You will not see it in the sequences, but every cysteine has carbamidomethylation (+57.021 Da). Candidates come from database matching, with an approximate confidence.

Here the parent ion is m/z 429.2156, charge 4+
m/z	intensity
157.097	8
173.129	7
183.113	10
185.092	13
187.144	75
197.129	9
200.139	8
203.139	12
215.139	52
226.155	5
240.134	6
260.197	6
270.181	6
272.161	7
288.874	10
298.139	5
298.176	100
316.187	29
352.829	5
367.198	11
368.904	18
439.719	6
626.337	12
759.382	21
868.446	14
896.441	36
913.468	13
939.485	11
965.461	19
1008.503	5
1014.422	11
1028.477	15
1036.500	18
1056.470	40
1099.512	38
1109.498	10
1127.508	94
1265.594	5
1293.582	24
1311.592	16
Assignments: {"203.139": "y2+", "272.161": "y3-H2O+", "298.176": "int PSL", "352.829": "b8+++", "439.719": "b7-H2O++", "759.382": "b6+", "868.446": "a7+", "896.441": "b7+", "1028.477": "a8+", "1056.470": "b8+", "1099.512": "a9+", "1109.498": "b9-H2O+", "1127.508": "b9+", "1293.582": "b11-H2O+", "1311.592": "b11+"}
Rank 1: IKDRMDHCAPSLSAL
Confidence in the match: probable
Other contenders: -
Chemical formula: C71H120N22O23S2
Theoretical neutral mass: 1712.8338 Da
Precursor mass error: -0.3 ppm
Share of listed intensity explained: 54%
Cleavages seen: 6 of 14
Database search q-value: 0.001
Precursor neutral mass: 1712.833 Da
Residues the ladder does not order: I1-D6, P10-S11, L12-S13, A14-L15

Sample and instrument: The sample material stems from Caenorhabditis elegans. Conditions of this sample: strain: syp-4::ha(ie29); gfp::cosa-1(meIs8); genotype: HA-tagged SYP-4, GFP-tagged COSA-1; material: meiotic nuclei from germline; time: young adult (48 hours after L1); medium: peptone-enriched nematode growth medium with E. coli OP50; treatment: bait: anti-HA antibody (SYP-4::HA); extract: anti-HA immunoprecipitation, in-gel digestion. Protease: chymotrypsin.